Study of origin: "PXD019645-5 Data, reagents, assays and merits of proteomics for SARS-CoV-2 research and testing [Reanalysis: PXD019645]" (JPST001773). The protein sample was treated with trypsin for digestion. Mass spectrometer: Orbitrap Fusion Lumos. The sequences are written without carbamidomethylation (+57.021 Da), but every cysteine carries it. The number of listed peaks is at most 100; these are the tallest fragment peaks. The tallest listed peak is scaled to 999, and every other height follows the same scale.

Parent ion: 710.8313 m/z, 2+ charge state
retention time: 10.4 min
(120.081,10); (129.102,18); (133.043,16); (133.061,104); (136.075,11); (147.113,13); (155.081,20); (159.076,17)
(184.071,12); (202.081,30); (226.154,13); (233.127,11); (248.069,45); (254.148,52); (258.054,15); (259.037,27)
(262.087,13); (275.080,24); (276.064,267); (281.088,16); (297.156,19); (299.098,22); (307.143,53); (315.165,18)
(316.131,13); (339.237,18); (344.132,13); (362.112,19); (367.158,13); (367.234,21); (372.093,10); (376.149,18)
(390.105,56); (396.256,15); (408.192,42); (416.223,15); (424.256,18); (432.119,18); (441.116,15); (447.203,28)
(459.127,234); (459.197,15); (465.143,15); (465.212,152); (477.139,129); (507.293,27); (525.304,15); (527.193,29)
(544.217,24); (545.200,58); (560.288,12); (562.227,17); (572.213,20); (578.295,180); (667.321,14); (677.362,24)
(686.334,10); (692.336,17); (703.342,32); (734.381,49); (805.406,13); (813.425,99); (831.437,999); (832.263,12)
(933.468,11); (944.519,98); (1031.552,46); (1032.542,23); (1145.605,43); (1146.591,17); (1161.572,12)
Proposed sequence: DCNSLPGVLGTCK, probability 0.50 or DCNSIPGVLGTCK, probability 0.50
Mass alone cannot separate the I and L versions.
Explained peaks under the best match:
- 129.10: y1-H2O
- 133.04: imm. C(cam)
- 147.11: y1
- 155.08: PG internal
- 159.08: GT internal
- 184.07: NS-H2O internal
- 202.08: NS internal
- 248.07: a2
- 254.15: PGV internal
- 258.05: b2-H2O
- 262.09: TC internal
- 275.08: CN internal
- 276.06: b2
- 297.16: NSL-H2O internal
- 307.14: y2
- 315.17: NSL internal
- 362.11: a3
- 367.23: LPGV internal
- 372.09: b3-H2O
- 390.11: b3
- 408.19: y3
- 416.22: y8^2
- 424.26: PGVLG internal
- 447.20: y4-H2O
- 459.13: b4-H2O
- 465.21: y4
- 477.14: b4
- 525.30: PGVLGT internal
- 560.29: y5-H2O
- 572.21: b5-H2O
- 578.30: y5
- 677.36: y6
- 734.38: y7
- 813.43: y8-H2O
- 831.44: y8
- 944.52: y9
- 1031.55: y10
- 1145.61: y11